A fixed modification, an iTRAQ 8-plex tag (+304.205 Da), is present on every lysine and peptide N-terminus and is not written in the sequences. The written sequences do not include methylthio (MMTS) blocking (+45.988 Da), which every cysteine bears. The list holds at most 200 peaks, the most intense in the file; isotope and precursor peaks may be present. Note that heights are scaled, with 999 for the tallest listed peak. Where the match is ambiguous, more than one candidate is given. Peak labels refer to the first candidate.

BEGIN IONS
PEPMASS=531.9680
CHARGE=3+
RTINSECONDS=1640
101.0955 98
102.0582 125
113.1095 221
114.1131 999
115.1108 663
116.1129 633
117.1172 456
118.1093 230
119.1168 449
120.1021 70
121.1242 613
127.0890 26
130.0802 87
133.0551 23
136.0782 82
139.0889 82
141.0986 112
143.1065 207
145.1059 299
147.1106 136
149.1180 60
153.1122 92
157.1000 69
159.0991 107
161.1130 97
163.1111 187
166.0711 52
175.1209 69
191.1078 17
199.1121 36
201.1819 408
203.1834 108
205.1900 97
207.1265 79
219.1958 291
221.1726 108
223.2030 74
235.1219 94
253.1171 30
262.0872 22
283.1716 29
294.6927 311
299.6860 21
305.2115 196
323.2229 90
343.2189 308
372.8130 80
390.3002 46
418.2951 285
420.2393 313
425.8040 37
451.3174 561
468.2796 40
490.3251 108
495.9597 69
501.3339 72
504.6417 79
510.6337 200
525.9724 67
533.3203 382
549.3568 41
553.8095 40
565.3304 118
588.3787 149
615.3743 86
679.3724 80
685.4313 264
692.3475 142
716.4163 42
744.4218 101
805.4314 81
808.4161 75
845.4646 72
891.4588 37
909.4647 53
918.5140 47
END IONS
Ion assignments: y1 +K 451.3174 | y2 +H 588.3787 | y2^2+ 294.6927 | y3 +P 685.4313 | y3^2+ 343.2189 | b1 +I 418.2951 | b2 +M[Oxidation] 565.3304 | b3 +N 679.3724 | b4 +E 808.4161 | b5 +T 909.4647 | b2-CH4SO 501.3339 | b3-CH4SO 615.3743 | b4-CH4SO 744.4218 | b5-CH4SO 845.4646 | b5-H2O 891.4588 | a1 390.3002 | parent-CH4SO^3+ 510.6337 | parent-H2O^3+ 525.9724 | intact tag 305.2115 | reporter 113.1095 | reporter 114.1131 | reporter 115.1108 | reporter 116.1129 | reporter 117.1172 | reporter 118.1093 | reporter 119.1168 | reporter 120.1021
Proposed sequence: IM[Oxidation]NETPHK, probability 50%; LM[Oxidation]NETPHK, probability 50%
The sequence fits with Ile and with Leu.
Neutral mass: 1592.882 Da

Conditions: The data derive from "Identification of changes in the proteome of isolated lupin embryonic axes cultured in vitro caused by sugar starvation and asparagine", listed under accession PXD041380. Species in the dataset: Lupinus albus and Lupinus mutabilis. The study asks how sugar starvation and asparagine feeding change the proteome of lupin embryonic axes, with a focus on lipid breakdown, peroxisomes and autophagy. Embryonic axes of white lupin and Andean lupin were isolated from imbibed seeds and cultured for 96 h in the dark on Heller medium with or without 60 mM sucrose, each with or without 35 mM asparagine. Proteins were compared by multiplexed iTRAQ labelling in three independent experiments. Conditions of this sample: material: embryonic axes; time: 96 h in vitro culture; medium: Heller medium. Digestion was done with trypsin. Data were collected on Q Exactive.